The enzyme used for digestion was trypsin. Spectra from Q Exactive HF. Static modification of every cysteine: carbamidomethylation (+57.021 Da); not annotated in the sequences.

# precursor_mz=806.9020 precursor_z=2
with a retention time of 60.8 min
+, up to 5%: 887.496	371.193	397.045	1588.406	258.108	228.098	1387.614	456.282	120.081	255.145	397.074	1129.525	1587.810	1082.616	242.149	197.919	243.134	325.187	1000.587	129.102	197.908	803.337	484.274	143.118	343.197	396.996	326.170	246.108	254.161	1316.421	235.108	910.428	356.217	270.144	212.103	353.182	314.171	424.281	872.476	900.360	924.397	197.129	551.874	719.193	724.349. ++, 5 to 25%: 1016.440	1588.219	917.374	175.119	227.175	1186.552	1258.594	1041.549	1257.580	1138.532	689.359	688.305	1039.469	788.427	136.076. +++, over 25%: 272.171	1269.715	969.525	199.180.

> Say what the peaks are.
y1 = 175.119 | y2 = 272.171 | y5 = 688.305 | y6 = 803.337 | y7 = 917.374 | y8 = 1016.440 | y9 = 1129.525 | y10 = 1186.552 | y11 = 1257.580 | b2 = 227.175 | b3 = 356.217 | b5 = 484.274 | y2-H2O = 254.161 | y2-NH3 = 255.145 | a2 = 199.180 | a5 = 456.282 | internal-AGI = 242.149 | internal-IE = 243.134 | internal-EAG = 258.108 | internal-IEA = 314.171 | internal-IEAG = 371.193 | y11 M+1 = 1258.594

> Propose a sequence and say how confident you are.
LIEAGIVNDWDDPR (firm, 99%)
Likely interfering peptide: SGTVPTALVVGLGEASR (2+), giving b3 = 246.108 | y7 = 689.359 | y8 = 788.427 | y9 = 887.496 | y13 = 1269.715